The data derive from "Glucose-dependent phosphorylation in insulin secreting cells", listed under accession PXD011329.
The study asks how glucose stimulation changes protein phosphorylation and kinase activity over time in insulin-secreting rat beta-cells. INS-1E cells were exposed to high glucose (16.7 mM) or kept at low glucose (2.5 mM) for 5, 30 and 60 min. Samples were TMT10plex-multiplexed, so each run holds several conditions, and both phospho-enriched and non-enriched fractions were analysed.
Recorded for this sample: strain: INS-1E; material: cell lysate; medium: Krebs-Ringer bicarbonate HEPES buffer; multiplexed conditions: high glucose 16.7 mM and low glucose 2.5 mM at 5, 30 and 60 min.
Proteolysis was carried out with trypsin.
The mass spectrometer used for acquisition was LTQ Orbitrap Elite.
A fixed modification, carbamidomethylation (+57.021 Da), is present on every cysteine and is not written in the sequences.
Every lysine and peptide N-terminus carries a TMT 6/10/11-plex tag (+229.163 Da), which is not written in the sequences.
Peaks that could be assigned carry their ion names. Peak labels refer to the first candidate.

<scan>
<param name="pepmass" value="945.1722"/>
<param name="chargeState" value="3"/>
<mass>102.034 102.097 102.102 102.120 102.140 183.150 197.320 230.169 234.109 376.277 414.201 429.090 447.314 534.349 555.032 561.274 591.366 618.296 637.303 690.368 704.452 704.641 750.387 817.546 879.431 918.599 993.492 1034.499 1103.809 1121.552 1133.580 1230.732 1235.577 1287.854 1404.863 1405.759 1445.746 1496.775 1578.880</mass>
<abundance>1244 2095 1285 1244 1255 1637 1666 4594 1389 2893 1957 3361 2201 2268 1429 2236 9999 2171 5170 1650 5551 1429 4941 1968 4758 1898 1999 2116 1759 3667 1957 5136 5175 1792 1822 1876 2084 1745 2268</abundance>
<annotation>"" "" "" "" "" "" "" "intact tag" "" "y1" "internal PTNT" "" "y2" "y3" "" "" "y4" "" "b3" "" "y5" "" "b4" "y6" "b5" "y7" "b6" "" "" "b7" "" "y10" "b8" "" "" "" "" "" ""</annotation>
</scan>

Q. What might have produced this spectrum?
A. DYEIENQNPLASPTNTLLGSAK
Assignment confidence: very high

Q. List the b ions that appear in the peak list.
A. b3, b4, b5, b6, b7 and b8.

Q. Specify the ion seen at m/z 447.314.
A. It is y2 at m/z 447.314: the last 2 residues (AK), charge 1+.

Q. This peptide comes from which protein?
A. Nuclear FMR1 interacting protein 2 (Nufip2, D3ZC82), residues 614 to 635.

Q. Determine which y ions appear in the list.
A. y1, y2, y3, y4, y5, y6, y7 and y10.